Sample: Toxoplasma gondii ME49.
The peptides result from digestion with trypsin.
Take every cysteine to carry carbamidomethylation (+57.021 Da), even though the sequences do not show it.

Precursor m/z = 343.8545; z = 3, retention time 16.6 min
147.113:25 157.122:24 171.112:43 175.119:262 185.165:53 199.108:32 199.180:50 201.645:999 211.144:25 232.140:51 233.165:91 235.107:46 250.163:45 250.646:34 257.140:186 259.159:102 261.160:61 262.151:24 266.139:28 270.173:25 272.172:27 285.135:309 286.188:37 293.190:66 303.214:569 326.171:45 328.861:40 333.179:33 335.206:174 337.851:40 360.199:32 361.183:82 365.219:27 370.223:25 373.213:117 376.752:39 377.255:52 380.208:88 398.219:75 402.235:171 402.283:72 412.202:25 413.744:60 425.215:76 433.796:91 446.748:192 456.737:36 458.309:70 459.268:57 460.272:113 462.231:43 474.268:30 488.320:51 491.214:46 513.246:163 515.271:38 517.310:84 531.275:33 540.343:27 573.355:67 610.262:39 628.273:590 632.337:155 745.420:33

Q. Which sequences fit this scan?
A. HFLDDVKR
ID confidence: 0.99

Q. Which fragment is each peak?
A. 175.119: y1 +R | 303.214: y2 +K | 402.283: y3 +V | 201.645: y3++ | 517.310: y4 +D | 259.159: y4++ | 632.337: y5 +D | 745.420: y6 +L | 373.213: y6++ | 446.748: y7++ +F | 285.135: b2 +HF | 398.219: b3 +L | 513.246: b4 +D | 628.273: b5 +D | 286.188: y2-NH3 | 250.646: y4-NH3++ | 380.208: b3-H2O | 610.262: b5-H2O | 257.140: a2 | 370.223: a3 | 337.851: parent-H2O+++ | 233.165: internal FL-CO | 261.160: internal FL | 491.214: internal FLDD